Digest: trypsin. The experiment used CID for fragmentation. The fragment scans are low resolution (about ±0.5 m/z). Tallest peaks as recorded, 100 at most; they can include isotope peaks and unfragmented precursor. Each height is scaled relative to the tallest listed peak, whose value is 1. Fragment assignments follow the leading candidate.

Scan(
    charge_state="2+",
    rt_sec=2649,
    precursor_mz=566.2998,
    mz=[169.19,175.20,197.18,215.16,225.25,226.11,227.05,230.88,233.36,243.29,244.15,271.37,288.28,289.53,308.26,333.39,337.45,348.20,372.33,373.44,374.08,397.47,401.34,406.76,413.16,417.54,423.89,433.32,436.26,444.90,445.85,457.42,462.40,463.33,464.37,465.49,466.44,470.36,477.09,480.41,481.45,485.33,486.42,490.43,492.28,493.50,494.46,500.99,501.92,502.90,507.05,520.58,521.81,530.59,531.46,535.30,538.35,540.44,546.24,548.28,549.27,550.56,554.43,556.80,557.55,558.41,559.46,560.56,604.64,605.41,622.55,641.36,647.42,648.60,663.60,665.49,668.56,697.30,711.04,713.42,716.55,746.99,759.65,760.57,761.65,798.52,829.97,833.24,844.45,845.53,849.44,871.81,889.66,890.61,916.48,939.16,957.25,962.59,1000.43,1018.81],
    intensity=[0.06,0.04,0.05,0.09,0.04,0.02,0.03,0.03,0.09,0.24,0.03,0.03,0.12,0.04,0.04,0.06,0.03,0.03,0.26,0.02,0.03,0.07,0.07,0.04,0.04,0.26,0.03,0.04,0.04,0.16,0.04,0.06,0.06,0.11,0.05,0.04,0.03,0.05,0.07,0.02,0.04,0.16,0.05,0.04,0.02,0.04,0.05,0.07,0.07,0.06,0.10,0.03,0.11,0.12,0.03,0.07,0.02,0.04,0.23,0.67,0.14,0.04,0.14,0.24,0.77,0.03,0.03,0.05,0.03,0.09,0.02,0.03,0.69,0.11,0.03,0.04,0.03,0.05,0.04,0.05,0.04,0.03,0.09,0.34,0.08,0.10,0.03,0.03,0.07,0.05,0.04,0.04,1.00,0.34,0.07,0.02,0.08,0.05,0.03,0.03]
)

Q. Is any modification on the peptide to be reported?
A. The answer is no.

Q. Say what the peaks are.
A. y1+ at 175.20, y2+ at 288.28, y3+ at 417.54, y4+ at 546.24, y5+ at 647.42, y6+ at 760.57, y7+ at 889.66, b2+ at 243.29, b3+ at 372.33, b4+ at 485.33, b7+ at 844.45, b2-H2O+ at 225.25, a2+ at 215.16, precursor-H2O++ at 557.55, b3+ M+1 at 373.44, b4+ M+1 at 486.42, y5+ M+1 at 648.60, y6+ M+1 at 761.65, y7+ M+1 at 890.61

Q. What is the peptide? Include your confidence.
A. {"LEEITEEIR": "99%"}

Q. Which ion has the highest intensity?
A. The annotation at m/z 889.66 is y7+, which stands for the last 7 residues (EITEEIR), charge 1+.